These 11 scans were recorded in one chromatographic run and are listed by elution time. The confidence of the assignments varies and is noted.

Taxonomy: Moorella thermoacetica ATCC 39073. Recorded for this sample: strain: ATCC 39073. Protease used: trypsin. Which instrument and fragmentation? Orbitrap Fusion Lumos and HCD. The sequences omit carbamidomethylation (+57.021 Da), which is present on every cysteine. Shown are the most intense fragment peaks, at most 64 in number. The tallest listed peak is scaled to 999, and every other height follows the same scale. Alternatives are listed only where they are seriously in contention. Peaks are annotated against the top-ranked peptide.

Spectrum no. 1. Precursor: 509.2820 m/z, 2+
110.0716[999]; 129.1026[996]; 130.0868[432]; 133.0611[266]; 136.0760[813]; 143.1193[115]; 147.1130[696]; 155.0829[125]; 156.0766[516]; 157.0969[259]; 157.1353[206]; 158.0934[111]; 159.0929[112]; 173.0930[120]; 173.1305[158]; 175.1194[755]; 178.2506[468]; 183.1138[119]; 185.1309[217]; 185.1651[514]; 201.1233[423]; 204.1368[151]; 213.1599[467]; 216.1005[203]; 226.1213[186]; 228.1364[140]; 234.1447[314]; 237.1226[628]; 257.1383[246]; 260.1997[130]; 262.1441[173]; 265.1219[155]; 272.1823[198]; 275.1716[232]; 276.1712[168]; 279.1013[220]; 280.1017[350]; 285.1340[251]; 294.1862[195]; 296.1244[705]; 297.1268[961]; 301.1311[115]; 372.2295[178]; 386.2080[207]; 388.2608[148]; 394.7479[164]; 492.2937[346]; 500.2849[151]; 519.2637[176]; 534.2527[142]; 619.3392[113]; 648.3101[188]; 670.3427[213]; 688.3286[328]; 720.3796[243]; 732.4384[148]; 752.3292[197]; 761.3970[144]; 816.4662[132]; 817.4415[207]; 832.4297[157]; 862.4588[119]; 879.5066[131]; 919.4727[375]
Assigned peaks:
y1 +K: 147.1130
y2 +S: 234.1447
y8: 732.4384
y9 +F: 879.5066
b2 +HF: 285.1340
b7: 670.3427
y1-H2O: 129.1026
y1-NH3: 130.0868
y9-NH3: 862.4588
a2: 257.1383
immonium H: 110.0716
Shortlist:
- HFGSVAAISK via the M+1 peak (very strong, 99%)
Theoretical neutral mass: 1015.5451 Da
Bond coverage: 5 of 9

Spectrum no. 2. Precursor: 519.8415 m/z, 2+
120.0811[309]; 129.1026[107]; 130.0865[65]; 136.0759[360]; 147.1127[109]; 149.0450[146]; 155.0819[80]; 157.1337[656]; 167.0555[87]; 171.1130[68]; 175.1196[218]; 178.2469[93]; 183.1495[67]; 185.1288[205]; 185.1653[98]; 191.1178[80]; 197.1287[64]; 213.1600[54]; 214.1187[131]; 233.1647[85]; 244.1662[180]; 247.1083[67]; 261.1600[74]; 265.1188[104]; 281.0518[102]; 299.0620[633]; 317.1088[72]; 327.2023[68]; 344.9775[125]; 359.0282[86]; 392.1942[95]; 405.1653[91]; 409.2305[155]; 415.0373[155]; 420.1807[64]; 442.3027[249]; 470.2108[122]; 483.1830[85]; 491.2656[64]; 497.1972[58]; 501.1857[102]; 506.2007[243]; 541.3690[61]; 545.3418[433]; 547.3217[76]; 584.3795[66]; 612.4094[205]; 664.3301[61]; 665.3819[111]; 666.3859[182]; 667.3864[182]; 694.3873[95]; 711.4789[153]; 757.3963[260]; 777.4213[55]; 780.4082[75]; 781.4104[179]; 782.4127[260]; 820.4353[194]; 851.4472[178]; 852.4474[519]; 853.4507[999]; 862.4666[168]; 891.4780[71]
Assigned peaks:
y1 +K: 147.1127
y4 +PVV: 442.3027
y5 +V: 541.3690
y6 +A: 612.4094
y7 +V: 711.4789
b3 +GGV: 214.1187
b4 +L: 327.2023
y1-H2O: 129.1026
y1-NH3: 130.0865
Shortlist:
- GGVLVAVPVVK via the M+1 peak (strong, 90%)
Theoretical neutral mass: 1036.6645 Da
Bond coverage: 6 of 10

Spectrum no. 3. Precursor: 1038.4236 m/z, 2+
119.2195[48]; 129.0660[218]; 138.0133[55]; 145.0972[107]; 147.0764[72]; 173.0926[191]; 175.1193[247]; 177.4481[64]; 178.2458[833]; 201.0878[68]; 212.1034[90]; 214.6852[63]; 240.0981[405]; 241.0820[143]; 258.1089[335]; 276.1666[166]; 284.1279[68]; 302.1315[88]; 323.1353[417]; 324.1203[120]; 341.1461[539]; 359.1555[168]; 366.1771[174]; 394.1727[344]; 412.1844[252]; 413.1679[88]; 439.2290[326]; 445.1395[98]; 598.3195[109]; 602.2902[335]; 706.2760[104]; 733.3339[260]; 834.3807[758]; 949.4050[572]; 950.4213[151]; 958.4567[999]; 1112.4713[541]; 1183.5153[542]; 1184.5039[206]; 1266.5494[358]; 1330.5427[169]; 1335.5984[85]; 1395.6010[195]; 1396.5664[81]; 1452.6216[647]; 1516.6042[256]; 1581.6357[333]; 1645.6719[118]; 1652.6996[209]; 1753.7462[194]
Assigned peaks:
y1 +R: 175.1193
y2 +T: 276.1666
y3 +Y: 439.2290
y4 +Y: 602.2902
y5 +M: 733.3339
y6 +T: 834.3807
y7 +D: 949.4050
y8 +Y: 1112.4713
y9 +A: 1183.5153
y10 +M[Oxidation]: 1330.5427
y12 +GE: 1516.6042
b2 +EQ: 258.1089
b3 +T: 359.1555
y10-CH4SO: 1266.5494
y15-CH4SO: 1753.7462
b2-H2O: 240.0981
b2-NH3: 241.0820
b3-H2O: 341.1461
b4-H2O: 412.1844
b4-NH3: 413.1679
internal-TA-CO: 145.0972
internal-TA: 173.0926
internal-AE: 201.0878
Shortlist:
- EQTAEGEM[Oxidation]AYDTMYYTR via the M+1 peak (very strong, 99%)
Theoretical neutral mass: 2073.8296 Da
Bond coverage: 13 of 16

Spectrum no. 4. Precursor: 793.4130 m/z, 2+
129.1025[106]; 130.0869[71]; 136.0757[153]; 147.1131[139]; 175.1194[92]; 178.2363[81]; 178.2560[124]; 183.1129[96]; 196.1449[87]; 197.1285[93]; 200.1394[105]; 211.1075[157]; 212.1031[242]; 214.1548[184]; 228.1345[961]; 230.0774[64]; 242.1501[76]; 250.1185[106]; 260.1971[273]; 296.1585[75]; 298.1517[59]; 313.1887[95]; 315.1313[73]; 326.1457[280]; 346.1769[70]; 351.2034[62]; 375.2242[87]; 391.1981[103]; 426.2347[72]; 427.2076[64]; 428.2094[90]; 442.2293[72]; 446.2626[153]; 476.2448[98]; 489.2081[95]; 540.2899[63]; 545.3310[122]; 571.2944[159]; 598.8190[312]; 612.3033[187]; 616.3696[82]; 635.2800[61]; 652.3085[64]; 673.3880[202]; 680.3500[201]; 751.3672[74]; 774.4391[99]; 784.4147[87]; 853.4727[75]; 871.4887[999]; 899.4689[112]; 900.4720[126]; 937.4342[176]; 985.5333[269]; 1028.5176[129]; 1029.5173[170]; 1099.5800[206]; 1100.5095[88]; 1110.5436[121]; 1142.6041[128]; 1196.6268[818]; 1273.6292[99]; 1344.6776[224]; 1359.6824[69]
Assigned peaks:
y1 +R: 175.1194
y5: 571.2944
y8 +SQL: 899.4689
y9 +E: 1028.5176
b2 +QI: 242.1501
b3 +A: 313.1887
b3-NH3: 296.1585
b4-NH3: 427.2076
b5-NH3: 540.2899
a2: 214.1548
y8 iso1: 900.4720
y9 iso1: 1029.5173
Shortlist:
- QIAMLESQLGPNQR via the M+1 peak (strong, 85%)
Theoretical neutral mass: 1583.8090 Da
Bond coverage: 6 of 13

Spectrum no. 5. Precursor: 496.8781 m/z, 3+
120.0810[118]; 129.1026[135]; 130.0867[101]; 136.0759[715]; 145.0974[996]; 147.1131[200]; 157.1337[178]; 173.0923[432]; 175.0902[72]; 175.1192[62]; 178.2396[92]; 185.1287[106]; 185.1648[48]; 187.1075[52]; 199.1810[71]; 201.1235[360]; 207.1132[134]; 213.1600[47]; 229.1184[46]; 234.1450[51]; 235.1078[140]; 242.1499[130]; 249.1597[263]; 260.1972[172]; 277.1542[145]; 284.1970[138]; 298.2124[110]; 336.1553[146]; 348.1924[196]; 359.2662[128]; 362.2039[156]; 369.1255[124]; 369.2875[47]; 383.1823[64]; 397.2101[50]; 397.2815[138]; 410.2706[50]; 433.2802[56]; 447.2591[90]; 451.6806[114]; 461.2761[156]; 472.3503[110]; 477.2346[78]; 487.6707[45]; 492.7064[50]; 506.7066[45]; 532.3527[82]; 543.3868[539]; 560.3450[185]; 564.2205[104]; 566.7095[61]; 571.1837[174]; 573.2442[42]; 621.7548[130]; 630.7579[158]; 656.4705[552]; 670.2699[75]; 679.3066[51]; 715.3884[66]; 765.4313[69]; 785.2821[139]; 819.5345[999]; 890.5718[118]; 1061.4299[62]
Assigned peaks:
y1 +K: 147.1131
y2 +S: 234.1450
y4 +GA: 362.2039
y5 +D: 477.2346
y11^2: 573.2442
y12^2 +D: 630.7579
b2 +DL: 229.1184
y1-H2O: 129.1026
y1-NH3: 130.0867
y4-NH3^2: 173.0923
y12-H2O^2: 621.7548
a2: 201.1235
Shortlist:
- DLDASDMLIDGASK and a calcium ion in place of two protons (+37.947 Da), position not fixed by the fragments (weak, 40%)

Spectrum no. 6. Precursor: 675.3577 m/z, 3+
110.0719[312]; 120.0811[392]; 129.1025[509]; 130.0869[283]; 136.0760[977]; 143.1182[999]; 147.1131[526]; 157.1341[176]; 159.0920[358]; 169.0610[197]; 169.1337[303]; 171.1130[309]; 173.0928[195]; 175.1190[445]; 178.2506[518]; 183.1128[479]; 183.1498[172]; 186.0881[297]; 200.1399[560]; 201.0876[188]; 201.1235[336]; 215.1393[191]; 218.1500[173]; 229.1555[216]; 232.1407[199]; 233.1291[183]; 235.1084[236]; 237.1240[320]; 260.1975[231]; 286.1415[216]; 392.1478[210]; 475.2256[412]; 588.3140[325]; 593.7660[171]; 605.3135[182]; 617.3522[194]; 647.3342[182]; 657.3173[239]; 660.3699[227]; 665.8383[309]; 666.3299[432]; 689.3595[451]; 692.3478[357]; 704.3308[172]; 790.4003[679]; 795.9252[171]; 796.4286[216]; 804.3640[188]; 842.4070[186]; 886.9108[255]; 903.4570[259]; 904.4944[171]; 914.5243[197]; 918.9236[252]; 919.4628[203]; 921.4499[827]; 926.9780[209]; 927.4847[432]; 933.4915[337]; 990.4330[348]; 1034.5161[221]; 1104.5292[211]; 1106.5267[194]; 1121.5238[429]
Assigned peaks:
y1 +K: 147.1131
y2 +A: 218.1500
y12^2: 617.3522
y15^2 +EVE: 795.9252
y17^2 +DF: 926.9780
b2 +AV: 171.1130
b3 +D: 286.1415
b17^2: 903.4570
y1-H2O: 129.1025
y1-NH3: 130.0869
y2-H2O: 200.1399
y2-NH3: 201.1235
a2: 143.1182
internal-DFE: 392.1478
immonium H: 110.0719
immonium F: 120.0811
y15^2 iso1: 796.4286
y17^2 iso1: 927.4847
Shortlist:
- AVDFEVEGPHVNLGVELAK via the M+1 peak (strong, 85%)
Theoretical neutral mass: 2022.0422 Da
Bond coverage: 6 of 18

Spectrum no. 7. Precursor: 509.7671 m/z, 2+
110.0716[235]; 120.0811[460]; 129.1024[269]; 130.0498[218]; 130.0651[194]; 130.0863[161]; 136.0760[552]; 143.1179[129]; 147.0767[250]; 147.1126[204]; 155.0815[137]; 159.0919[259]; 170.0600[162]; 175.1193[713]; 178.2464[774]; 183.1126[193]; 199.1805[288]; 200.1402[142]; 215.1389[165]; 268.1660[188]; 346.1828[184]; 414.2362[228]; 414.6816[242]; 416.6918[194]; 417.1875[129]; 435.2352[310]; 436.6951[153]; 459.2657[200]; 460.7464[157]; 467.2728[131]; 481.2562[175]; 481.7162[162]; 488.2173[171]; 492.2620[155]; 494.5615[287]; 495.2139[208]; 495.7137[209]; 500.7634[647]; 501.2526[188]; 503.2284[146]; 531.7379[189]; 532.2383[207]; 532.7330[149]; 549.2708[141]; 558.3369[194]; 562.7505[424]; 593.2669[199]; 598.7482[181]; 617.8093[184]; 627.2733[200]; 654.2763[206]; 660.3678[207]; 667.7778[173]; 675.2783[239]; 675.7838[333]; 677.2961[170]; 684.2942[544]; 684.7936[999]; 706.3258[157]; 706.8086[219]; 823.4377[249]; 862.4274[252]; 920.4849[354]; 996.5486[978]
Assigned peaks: none
Shortlist: no reliable match

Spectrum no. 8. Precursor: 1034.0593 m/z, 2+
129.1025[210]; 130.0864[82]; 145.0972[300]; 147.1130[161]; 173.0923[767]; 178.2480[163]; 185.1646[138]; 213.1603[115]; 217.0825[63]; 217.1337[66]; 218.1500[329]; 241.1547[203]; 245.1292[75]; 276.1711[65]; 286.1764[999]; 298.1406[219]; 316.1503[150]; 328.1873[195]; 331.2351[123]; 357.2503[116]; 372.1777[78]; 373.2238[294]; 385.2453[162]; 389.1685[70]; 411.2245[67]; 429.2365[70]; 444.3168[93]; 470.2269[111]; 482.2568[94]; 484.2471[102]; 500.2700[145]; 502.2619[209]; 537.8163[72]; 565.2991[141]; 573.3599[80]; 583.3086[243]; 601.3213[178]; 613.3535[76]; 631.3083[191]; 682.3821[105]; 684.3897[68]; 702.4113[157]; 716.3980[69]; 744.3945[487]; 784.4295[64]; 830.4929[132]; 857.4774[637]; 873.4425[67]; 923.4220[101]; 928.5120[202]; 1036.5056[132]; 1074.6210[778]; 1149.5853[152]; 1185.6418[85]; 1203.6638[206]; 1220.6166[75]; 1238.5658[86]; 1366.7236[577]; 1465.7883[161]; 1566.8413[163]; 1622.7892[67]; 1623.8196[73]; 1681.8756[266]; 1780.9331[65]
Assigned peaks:
y1 +K: 147.1130
y2 +A: 218.1500
y3 +I: 331.2351
y4 +L: 444.3168
y5 +E: 573.3599
y6 +E: 702.4113
y7 +K: 830.4929
y9 +PF: 1074.6210
y9^2: 537.8163
y10 +E: 1203.6638
y11 +Y: 1366.7236
y12 +V: 1465.7883
y13 +T: 1566.8413
y14 +D: 1681.8756
y15 +V: 1780.9331
b2 +TA: 173.0923
b3 +L: 286.1764
b4 +V: 385.2453
b5 +D: 500.2700
b6 +T: 601.3213
b14: 1622.7892
y1-H2O: 129.1025
y1-NH3: 130.0864
y6-H2O: 684.3897
y10-H2O: 1185.6418
b5-H2O: 482.2568
b6-H2O: 583.3086
b7-H2O: 682.3821
a2: 145.0972
a4: 357.2503
internal-LV-CO: 185.1646
internal-LV: 213.1603
internal-DT: 217.0825
internal-PF-CO: 217.1337
internal-PF: 245.1292
internal-FK: 276.1711
internal-VDT-H2O: 298.1406
internal-VDT: 316.1503
internal-LVD: 328.1873
internal-EEL: 372.1777
internal-PFK: 373.2238
internal-LVDT: 429.2365
internal-PFKEE: 631.3083
internal-PFKEEL: 744.3945
Shortlist:
- TALVDTVYEPFKEELIAK via the M+1 peak (very strong, 99%)
Theoretical neutral mass: 2065.0983 Da
Bond coverage: 15 of 17

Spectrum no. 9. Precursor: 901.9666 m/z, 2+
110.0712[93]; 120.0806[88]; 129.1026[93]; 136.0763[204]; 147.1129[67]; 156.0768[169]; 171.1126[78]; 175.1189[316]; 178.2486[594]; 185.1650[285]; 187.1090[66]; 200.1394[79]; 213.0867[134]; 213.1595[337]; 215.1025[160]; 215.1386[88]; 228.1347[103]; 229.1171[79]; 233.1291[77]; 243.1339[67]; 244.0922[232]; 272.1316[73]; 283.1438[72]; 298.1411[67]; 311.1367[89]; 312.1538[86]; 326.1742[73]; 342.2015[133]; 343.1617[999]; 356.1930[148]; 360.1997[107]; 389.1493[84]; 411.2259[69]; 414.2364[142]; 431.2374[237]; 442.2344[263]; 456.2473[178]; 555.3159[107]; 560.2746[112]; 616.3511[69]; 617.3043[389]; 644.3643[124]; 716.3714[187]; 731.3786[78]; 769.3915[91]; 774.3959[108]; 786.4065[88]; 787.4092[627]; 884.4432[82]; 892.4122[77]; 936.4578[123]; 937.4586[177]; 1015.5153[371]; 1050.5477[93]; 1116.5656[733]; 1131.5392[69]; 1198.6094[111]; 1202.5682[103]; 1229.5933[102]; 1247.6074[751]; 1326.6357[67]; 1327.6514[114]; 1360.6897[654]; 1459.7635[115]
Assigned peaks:
y1 +R: 175.1189
y3 +AN: 360.1997
y4 +A: 431.2374
y5 +E: 560.2746
y6 +G: 617.3043
y7 +V: 716.3714
y11: 1116.5656
y12 +M: 1247.6074
y13 +L: 1360.6897
y14 +V: 1459.7635
b2 +VD: 215.1025
b3 +Q: 343.1617
b4 +V: 442.2344
b5 +L: 555.3159
b7 +MT: 787.4092
b9 +ID: 1015.5153
y12-H2O: 1229.5933
b7-H2O: 769.3915
a2: 187.1090
a4: 414.2364
internal-AV: 171.1126
internal-VL-CO: 185.1650
internal-QV-CO: 200.1394
internal-VL: 213.1595
internal-TI: 215.1386
internal-QV: 228.1347
internal-ID: 229.1171
internal-DQ: 244.0922
internal-DQVL: 456.2473
Shortlist:
- VDQVLMTIDAVGEAANR via the M+1 peak (very strong, 99%)
Theoretical neutral mass: 1800.9040 Da
Bond coverage: 13 of 16

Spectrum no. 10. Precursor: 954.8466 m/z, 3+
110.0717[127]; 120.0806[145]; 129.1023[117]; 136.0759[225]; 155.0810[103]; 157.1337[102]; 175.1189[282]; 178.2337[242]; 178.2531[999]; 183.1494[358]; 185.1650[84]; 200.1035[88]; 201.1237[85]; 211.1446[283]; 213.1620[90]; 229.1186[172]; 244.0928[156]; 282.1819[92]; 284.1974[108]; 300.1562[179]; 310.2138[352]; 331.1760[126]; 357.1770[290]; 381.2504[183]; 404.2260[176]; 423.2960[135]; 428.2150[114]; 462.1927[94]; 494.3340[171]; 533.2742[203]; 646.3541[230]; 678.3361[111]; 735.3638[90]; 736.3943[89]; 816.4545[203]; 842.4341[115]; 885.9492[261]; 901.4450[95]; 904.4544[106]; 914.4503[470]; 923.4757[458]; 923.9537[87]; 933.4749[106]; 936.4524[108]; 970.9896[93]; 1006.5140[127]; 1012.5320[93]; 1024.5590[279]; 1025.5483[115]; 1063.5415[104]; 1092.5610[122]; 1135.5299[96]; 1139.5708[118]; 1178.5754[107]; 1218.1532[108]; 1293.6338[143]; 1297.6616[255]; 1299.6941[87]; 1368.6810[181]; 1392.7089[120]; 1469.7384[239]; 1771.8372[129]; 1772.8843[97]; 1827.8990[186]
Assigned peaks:
y1 +R: 175.1189
y3 +TQ: 404.2260
y4 +E: 533.2742
y5 +I: 646.3541
y7 +AV: 816.4545
y9 +AH: 1024.5590
y10 +D: 1139.5708
y12 +GT: 1297.6616
y13 +A: 1368.6810
y14 +T: 1469.7384
y14^2: 735.3638
y17^2 +PGF: 885.9492
y18 +G: 1827.8990
y18^2: 914.4503
y19^2 +L: 970.9896
y20^2 +A: 1006.5140
b2 +ID: 229.1186
b3 +Q: 357.1770
b4 +A: 428.2150
a2: 201.1237
internal-API: 282.1819
internal-VIA: 284.1974
internal-PIV: 310.2138
internal-APIV: 381.2504
internal-PIVI: 423.2960
internal-PIVIA: 494.3340
immonium H: 110.0717
immonium F: 120.0806
Shortlist:
- IDQAPIVIALGPGFTAGTDAHAVIETQR via the M+1 peak (very strong, 99%)
Theoretical neutral mass: 2860.5083 Da
Bond coverage: 17 of 27

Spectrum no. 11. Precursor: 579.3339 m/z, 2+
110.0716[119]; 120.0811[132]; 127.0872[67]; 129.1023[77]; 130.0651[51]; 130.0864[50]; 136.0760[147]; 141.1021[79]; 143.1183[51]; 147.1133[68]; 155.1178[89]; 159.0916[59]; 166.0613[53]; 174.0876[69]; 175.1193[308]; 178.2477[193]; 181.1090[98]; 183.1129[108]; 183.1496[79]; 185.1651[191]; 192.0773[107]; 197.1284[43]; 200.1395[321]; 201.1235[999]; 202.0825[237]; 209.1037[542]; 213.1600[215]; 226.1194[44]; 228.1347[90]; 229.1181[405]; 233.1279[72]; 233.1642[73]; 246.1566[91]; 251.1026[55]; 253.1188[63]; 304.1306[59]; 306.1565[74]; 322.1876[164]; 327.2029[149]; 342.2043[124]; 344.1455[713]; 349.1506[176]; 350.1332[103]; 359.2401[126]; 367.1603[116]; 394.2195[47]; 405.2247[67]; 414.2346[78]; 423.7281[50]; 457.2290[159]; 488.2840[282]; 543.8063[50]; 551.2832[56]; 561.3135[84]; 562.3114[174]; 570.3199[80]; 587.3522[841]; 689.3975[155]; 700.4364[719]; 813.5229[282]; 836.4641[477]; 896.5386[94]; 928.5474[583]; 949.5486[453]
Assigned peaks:
y1 +R: 175.1193
y2 +A: 246.1566
y3 +L: 359.2401
y4 +E: 488.2840
y5 +V: 587.3522
y6 +L: 700.4364
y7 +L: 813.5229
y8 +D: 928.5474
b2 +DL: 229.1181
b3 +D: 344.1455
b4 +L: 457.2290
b5 +L: 570.3199
a2: 201.1235
internal-LV-CO: 185.1651
internal-LV: 213.1600
internal-LDL: 342.2043
Shortlist:
- DLDLLVELAR via the M+1 peak (very strong, 99%)
Theoretical neutral mass: 1155.6499 Da
Bond coverage: 8 of 9